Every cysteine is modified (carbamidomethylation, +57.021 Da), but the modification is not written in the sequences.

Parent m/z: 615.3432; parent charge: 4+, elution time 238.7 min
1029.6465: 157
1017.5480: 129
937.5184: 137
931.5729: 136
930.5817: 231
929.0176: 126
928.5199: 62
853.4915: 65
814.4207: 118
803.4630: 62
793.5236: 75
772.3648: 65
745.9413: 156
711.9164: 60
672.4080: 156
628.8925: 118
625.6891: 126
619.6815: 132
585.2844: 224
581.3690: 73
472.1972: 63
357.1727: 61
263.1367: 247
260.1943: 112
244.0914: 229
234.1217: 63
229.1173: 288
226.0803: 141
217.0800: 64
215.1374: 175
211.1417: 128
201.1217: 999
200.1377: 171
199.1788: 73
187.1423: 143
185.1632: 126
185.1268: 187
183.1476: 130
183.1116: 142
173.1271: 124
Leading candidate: DLENLPATNFSNLVHLVAHLLK [high, 99%]
Modifications: none | Calculated monoisotopic mass: 2457.3380 Da | Bond coverage: 13 of 21 | Organism: Homo sapiens | Precursor neutral mass: 2457.344 Da | Order not shown by the fragments: D1-L2, E3-N4, P6-A7, T8-N9, N12-L13, L16-V17, A18-H19, L21-K22
Matched peaks: y(2) +LK at 260.1943, y(3)^2 +L at 187.1423, y(5) +AH at 581.3690, y(7) +LV at 793.5236, y(8) +H at 930.5817, y(9) +V at 1029.6465, y(11)^2 +NL at 628.8925, y(12)^2 +S at 672.4080, y(13)^2 +F at 745.9413, y(15)^2 +TN at 853.4915, y(17)^2 +PA at 937.5184, b(2) +DL at 229.1173, b(4) +EN at 472.1972, b(5) +L at 585.2844, y(17)-18^2 at 928.5199, y(17)-17^2 at 929.0176, a(2) at 201.1217, int LP-28 at 183.1476, int LP at 211.1417, int EN-18 at 226.0803, int EN at 244.0914, int LEN at 357.1727

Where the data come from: The biological source of the sample is Homo sapiens. Sample conditions: material: cultured cells; medium: RPMI 1640 with 10% fetal calf serum. The peptides come from proteins digested with trypsin. Note that fragmentation was by HCD.